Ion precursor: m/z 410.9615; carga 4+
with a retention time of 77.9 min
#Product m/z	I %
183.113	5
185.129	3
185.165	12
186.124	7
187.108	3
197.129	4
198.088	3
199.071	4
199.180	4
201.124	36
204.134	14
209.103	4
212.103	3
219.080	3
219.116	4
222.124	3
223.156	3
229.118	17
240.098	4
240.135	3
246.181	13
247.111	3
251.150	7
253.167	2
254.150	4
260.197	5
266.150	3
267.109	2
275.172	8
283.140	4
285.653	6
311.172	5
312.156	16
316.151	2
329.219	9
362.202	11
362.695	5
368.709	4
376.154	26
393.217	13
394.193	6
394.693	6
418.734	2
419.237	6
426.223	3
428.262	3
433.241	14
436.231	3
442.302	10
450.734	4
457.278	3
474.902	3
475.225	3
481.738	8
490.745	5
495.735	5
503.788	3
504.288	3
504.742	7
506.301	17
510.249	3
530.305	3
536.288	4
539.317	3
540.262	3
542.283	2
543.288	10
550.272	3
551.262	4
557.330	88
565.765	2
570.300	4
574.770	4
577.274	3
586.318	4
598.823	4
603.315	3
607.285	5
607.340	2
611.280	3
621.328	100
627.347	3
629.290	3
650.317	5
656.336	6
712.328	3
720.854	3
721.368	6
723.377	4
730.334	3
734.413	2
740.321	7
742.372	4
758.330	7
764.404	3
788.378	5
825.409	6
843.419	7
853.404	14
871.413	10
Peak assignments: b2-H2O 183.11, y2-H2O 186.12, y2-NH3 187.11, b2 201.12, y2 204.13, y3 275.17, y6++ 285.65, b3-H2O 312.16, y4 362.20, y5 433.24, b5-H2O 540.26, y10++ 542.28, y6 570.30, y11++ 598.82, y12++ 656.34, y13++ 720.85
Proposed sequence: TVEDLDRELHASAGK (prob. 0.99)
Molecular formula: C68H113N21O26
Calculated mass: 1639.8166 Da
Matched intensity: 19%
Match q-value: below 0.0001
Organism: Chlorobaculum tepidum
Neutral mass: 1639.817 Da
Order not fixed by the main ion series: T1-V2, D6-L9, G14-K15
Further peaks fit a co-eluting peptide: SIDLM[+15.9949]VK, charge 2, m/z 411.23; its peaks: y2 246.18, b3 316.15, y3 393.22, y4 506.30, y5 621.33, y6 734.41

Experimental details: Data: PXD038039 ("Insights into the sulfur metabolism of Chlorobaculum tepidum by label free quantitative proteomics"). Organism: Chlorobaculum tepidum TLS. The sample: material: whole cell lysate; time: 40 hours post incubation. The digestion used trypsin. Spectra were acquired by HCD fragmentation.